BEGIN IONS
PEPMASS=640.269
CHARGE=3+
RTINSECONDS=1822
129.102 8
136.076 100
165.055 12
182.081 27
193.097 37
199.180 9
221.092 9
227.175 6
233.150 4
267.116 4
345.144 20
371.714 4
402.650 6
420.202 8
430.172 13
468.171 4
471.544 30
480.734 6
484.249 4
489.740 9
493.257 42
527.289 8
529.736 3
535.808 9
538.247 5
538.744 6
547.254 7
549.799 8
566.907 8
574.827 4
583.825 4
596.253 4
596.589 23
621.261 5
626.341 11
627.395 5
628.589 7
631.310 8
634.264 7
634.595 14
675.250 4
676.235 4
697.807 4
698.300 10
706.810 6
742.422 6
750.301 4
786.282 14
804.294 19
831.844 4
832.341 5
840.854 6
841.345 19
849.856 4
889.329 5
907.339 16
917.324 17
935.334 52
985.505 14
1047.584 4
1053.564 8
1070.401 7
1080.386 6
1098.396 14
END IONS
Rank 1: GYGNDGFDDRMRDGRGM
Est. probability: 85%
Next best: another sequence or form (15%)
Elemental formula: C76H115N27O28S2; Theoretical neutral mass: 1917.7846 Da; Bonds covered: 6 of 16; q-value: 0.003; Protein match: Heterogeneous nuclear ribonucleoprotein H3 (HNRNPH3, P31942); Location: 160-176; Species: Homo sapiens; Specificity: one end was not made by the enzyme; Order not fixed by the main ion series: G3-D5, G6-D8, R10-D13, G14-M17
Peak annotations: 136.076 imm Y | 193.097 a2 | 221.092 b2 | 420.202 y4 | 480.734 y8-H2O++ | 489.740 y8++ | 538.247 y9-H2O++ | 538.744 y9-NH3++ | 547.254 y9++ | 566.907 y15+++ | 596.253 y10-NH3++ | 621.261 y16+++ | 634.264 p-H2O+++ | 634.595 p-NH3+++ | 697.807 y12-H2O++ | 698.300 y12-NH3++ | 706.810 y12++ | 750.301 b13++ | 840.854 y15-H2O++ | 841.345 y15-NH3++ | 849.856 y15++

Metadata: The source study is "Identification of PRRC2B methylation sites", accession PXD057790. The sample analysed here came from Homo sapiens. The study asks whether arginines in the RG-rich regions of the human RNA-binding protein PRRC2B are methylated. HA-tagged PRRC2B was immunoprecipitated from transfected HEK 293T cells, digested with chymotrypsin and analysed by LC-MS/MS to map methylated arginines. Cleavage enzyme: chymotrypsin. Which instrument and fragmentation? Q Exactive and HCD.